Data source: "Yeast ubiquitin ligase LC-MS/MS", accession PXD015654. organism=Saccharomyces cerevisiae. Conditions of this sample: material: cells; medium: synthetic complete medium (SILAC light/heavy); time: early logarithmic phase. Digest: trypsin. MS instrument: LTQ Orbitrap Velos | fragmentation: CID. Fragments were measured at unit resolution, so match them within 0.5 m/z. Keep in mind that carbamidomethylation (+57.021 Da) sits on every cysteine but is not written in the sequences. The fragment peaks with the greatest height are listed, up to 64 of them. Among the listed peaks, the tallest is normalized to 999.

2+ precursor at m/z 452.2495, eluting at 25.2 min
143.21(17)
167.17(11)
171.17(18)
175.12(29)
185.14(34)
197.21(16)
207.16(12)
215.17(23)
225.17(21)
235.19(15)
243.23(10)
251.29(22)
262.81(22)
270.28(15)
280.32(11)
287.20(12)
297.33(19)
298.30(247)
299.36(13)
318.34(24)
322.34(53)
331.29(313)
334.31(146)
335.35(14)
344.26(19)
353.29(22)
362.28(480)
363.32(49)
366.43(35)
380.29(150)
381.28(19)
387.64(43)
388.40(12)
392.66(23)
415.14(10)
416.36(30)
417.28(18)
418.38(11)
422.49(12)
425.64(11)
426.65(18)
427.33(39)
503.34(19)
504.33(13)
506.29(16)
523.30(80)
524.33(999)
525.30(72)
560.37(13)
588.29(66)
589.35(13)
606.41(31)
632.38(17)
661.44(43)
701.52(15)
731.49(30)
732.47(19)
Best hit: ELHPELR[+10.0083]
Posterior probability: 0.99
Precursor error: -0.5 ppm | Matched intensity: 74% | Bond coverage: 5 of 6 | Protein match: Squalene synthase ERG9 (ERG9, P29704) | Protein's organism: Saccharomyces cerevisiae | Precursor neutral mass: 902.484 Da
Assignments: 185.14 y1 | 215.17 a2 | 225.17 b2-H2O | 262.81 y4^2 | 298.30 y2 | 331.29 y5^2 | 362.28 b3-H2O | 363.32 b3-H2O iso1 | 380.29 b3 | 381.28 b3 iso1 | 427.33 y3 | 524.33 y4 | 525.30 y4 iso1 | 588.29 b5-H2O | 589.35 b5-H2O iso1 | 606.41 b5 | 661.44 y5